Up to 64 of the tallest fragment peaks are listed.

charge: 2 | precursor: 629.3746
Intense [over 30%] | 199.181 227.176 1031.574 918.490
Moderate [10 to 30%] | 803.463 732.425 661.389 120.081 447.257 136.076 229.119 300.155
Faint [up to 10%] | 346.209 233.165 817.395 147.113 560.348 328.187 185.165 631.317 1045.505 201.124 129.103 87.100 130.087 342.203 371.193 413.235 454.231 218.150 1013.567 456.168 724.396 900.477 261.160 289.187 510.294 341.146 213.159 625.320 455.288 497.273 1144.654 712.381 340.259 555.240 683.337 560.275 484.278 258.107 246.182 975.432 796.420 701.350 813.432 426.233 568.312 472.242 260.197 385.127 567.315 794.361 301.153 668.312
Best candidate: LIIDAATLTGAAK
P(correct): 99%
Elemental formula: C56H100N14O18
Monoisotopic mass: 1256.7340 Da
Precursor mass error: +0.5 ppm
Share of listed intensity explained: 75%
Backbone bonds with an ion: 11 of 12
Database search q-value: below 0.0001
From protein: Peptidase B (pepB, Q7N231)
Location: 299-311
Neutral mass: 1256.735 Da
Peak identities:
m/z 129.103: y1-18
m/z 130.087: y1-17
m/z 147.113: y1
m/z 199.181: a2
m/z 201.124: y2-17
m/z 218.150: y2
m/z 227.176: b2
m/z 229.119: ID internal
m/z 258.107: DAA internal
m/z 289.187: y3
m/z 300.155: IDA internal
m/z 301.153: TGAA internal
m/z 340.259: b3
m/z 342.203: IID internal
m/z 346.209: y4
m/z 371.193: IDAA internal
m/z 413.235: IIDA internal
m/z 447.257: y5
m/z 455.288: b4
m/z 661.389: y7
m/z 732.425: y8
m/z 803.463: y9
m/z 900.477: y10-18
m/z 918.490: y10
m/z 1013.567: y11-18
m/z 1031.574: y11
m/z 1144.654: y12
Another precursor seems to contribute: VIDIWAAANER, 2+, precursor 629.33. Ions: b2 213.159, b3 328.187, y5 560.275, y6 631.317, y7 817.395, y9 1045.505

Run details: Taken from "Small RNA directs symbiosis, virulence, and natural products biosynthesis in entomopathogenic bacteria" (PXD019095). Species sampled: Photorhabdus laumondii. The proteins were cleaved with trypsin. Which instrument? Q Exactive.